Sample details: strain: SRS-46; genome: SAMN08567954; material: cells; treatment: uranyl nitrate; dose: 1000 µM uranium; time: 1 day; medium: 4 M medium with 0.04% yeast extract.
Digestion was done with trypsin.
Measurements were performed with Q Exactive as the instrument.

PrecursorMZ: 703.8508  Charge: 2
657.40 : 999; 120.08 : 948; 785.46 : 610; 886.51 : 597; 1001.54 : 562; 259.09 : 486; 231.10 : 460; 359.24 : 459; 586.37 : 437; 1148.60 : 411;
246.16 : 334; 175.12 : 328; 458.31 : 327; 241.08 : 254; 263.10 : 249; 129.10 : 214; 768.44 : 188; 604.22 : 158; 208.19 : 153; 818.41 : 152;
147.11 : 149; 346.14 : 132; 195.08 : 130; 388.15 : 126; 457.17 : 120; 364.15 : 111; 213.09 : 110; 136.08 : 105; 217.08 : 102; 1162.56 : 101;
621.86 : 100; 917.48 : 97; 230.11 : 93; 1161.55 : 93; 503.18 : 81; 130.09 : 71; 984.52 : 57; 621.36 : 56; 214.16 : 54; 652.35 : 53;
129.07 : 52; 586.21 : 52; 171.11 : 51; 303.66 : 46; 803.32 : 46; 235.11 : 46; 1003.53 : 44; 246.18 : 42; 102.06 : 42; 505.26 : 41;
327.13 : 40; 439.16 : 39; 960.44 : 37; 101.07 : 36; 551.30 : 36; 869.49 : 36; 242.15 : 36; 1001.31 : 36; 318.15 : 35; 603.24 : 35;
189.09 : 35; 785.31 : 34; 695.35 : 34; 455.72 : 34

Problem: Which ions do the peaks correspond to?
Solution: y6 (657.40), immonium F (120.08), y7 (785.46), y8 (886.51), y9 (1001.54), b2 (259.09), a2 (231.10), y3 (359.24), y5 (586.37), y10 (1148.60), y2 (246.16), y1 (175.12), y4 (458.31), b2-H2O (241.08), int FD (263.10), y7-NH3 (768.44), b5-H2O (604.22), int FDT-H2O (346.14), b3-H2O (388.15), int FDT (364.15), int DT (217.08), int TQ (230.11), b4-H2O (503.18), y9-NH3 (984.52), b7-H2O (803.32), int FD-CO (235.11), a1 (102.06), immonium Q (101.07), int DT-CO (189.09)

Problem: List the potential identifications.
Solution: EEFDTQAQVLAR [firm]

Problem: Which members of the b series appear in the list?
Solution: b2.

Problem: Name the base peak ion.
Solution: That peak, m/z 657.40, is y6: the last 6 residues (AQVLAR), charge 1+.

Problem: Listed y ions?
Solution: y1, y2, y3, y4, y5, y6, y7, y8, y9 and y10.

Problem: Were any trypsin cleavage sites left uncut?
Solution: None present.